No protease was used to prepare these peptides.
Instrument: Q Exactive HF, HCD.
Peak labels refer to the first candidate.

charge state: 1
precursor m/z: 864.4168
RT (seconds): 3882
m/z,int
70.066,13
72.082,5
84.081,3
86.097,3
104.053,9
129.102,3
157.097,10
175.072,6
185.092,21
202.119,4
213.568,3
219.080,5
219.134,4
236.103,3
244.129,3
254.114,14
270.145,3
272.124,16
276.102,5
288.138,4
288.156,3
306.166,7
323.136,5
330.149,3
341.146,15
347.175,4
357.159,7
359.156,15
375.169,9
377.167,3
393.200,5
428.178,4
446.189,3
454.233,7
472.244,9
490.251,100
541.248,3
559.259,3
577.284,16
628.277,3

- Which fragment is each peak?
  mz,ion
219.134,y(2)+
306.166,y(3)+
393.200,y(4)+
490.251,y(5)+
577.284,y(6)+
157.097,b(2)+
288.138,b(3)+
375.169,b(4)+
559.259,b(6)+
288.156,y(3)-H2O+
472.244,y(5)-H2O+
357.159,b(4)-H2O+
541.248,b(6)-H2O+
628.277,b(7)-H2O+
129.102,a(2)+
347.175,a(4)+
175.072,int(SS)
185.092,int(SP)
219.080,int(MS)
254.114,int(SPS-H2O)
272.124,int(SPS)
276.102,int(GMS)
359.156,int(SPSS)
70.066,P immonium
72.082,V immonium
86.097,L/I immonium
104.053,M immonium

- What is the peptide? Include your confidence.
  VGMSPSSSL (prob. 0.99)

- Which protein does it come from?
  Kinesin-like protein KIF1A (KIF1A, Q12756), residues 399 to 407.

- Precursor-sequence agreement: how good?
  The m/z should be 864.4131 in theory, so the error is +4.2 ppm.

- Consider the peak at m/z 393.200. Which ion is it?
  m/z 393.200, ion y(4)+, the last 4 residues (SSSL), charge 1+.

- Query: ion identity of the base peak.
  m/z 490.251: y(5)+, the last 5 residues (PSSSL), charge 1+.